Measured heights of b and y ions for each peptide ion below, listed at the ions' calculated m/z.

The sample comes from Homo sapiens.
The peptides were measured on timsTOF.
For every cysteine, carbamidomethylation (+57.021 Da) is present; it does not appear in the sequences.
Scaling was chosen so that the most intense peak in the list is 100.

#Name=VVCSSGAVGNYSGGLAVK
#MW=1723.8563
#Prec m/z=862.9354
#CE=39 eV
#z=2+
#M/Z	intensity	annotation
246.181	66	y2
317.218	38	y3
359.175	51	b3
446.207	18	b4
487.324	13	y5
533.239	83	b5
544.345	22	y6
590.260	16	b6
631.377	27	y7
661.297	31	b7
760.366	73	b8
794.441	49	y8
817.387	35	b9
908.484	49	y9
931.430	23	b10
965.505	98	y10
1064.573	100	y11
1094.494	39	b11
1135.611	20	y12
1192.632	37	y13
1238.547	32	b13
1279.664	16	y14
1366.696	18	y15
1408.653	34	b15
1526.727	29	y16
1625.795	16	y17

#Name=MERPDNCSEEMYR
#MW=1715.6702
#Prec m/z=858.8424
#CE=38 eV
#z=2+
#M/Z	intensity	annotation
417.191	100	b3
469.223	42	y3
598.265	95	y4
814.340	97	y6
974.371	97	y7
1088.414	77	y8
1119.419	31	b9
1300.493	41	y10

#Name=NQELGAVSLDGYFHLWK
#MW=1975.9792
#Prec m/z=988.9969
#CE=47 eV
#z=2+
#M/Z	intensity	annotation
243.109	68	b2
372.151	77	b3
446.276	32	y3
485.235	49	b4
542.257	100	b5
583.335	49	y4
613.294	66	b6
712.362	61	b7
730.404	46	y5
799.394	32	b8
893.467	52	y6
950.488	77	y7
1027.505	62	b10
1065.515	37	y8
1178.599	72	y9
1265.631	59	y10
1364.700	48	y11
1435.737	33	y12
1492.758	39	y13
1605.842	50	y14

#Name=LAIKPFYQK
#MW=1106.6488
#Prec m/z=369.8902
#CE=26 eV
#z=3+
#M/Z	intensity	annotation
438.235	75	y3
585.303	47	y4
682.356	100	y5
810.451	89	y6
923.535	48	y7

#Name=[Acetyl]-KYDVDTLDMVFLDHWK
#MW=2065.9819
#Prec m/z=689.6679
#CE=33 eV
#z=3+
#M/Z	intensity	annotation
333.192	25	y2
334.176	18	b2
382.677	34	b6(2+)
423.219	76	y6(2+)
439.219	70	b7(2+)
449.203	29	b3
470.251	14	y3
472.753	43	y7(2+)
496.732	35	b8(2+)
538.273	39	y8(2+)
548.271	41	b4
562.252	23	b9(2+)
585.278	78	y4
595.787	29	y9(2+)
663.298	23	b5
685.321	51	b11(2+)
698.362	60	y5
702.853	12	y11(2+)
764.346	10	b6
799.376	14	b13(2+)
845.430	100	y6
867.414	25	y14(2+)
867.906	23	b14(2+)
877.430	61	b7
944.499	32	y7
948.945	28	y15(2+)
992.457	15	b8
1075.539	18	y8
1123.498	30	b9
1190.566	24	y9
1222.566	22	b10
1369.634	15	b11

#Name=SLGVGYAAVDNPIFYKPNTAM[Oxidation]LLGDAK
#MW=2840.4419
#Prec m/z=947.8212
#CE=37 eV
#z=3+
#M/Z	intensity	annotation
258.145	27	b3
357.213	30	b4
390.198	27	y4
414.235	25	b5
503.282	14	y5
573.795	25	y11(2+)
577.298	46	b6
637.842	47	y12(2+)
648.335	9	b7
719.372	13	b8
719.374	10	y13(2+)
792.908	12	y14(2+)
818.441	38	b9
897.977	69	y16(2+)
954.998	34	y17(2+)
1012.512	12	y18(2+)
1047.510	22	b11
1062.046	10	y19(2+)
1097.564	25	y20(2+)
1133.083	26	y21(2+)
1146.582	9	y11
1214.615	13	y22(2+)
1243.125	100	y23(2+)
1257.647	12	b13
1292.659	30	y24(2+)
1321.170	18	y25(2+)
1404.716	15	b14
1567.779	16	b15

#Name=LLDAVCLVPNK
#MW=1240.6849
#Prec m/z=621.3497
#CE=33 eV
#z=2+
#M/Z	intensity	annotation
261.156	46	y2
342.202	44	b3
358.208	100	y3
413.239	78	b4
457.277	64	y4
512.308	50	b5
570.361	42	y5
672.339	26	b6
730.392	55	y6
785.423	19	b7
829.460	55	y7
884.491	21	b8
900.497	29	y8
1015.524	35	y9
1128.608	38	y10

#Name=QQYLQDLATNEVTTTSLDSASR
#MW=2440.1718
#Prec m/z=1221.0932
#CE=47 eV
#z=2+
#M/Z	intensity	annotation
420.220	53	y4
535.247	100	y5
735.363	46	y7
836.411	71	y8
889.441	36	b7
937.458	36	y9
960.479	71	b8
1038.506	52	y10
1061.526	33	b9
1137.575	75	y11
1266.617	31	y12
1304.612	50	b11

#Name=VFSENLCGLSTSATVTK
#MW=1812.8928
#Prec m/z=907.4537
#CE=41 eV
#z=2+
#M/Z	intensity	annotation
248.160	83	y2
334.176	72	b3
463.219	68	b4
577.262	59	b5
606.346	44	y6
690.346	64	b6
707.393	36	y7
794.425	27	y8
850.376	91	b7
907.398	60	b8
907.509	100	y9
964.531	50	y10
1107.514	43	b10
1124.562	58	y11
1567.763	74	y15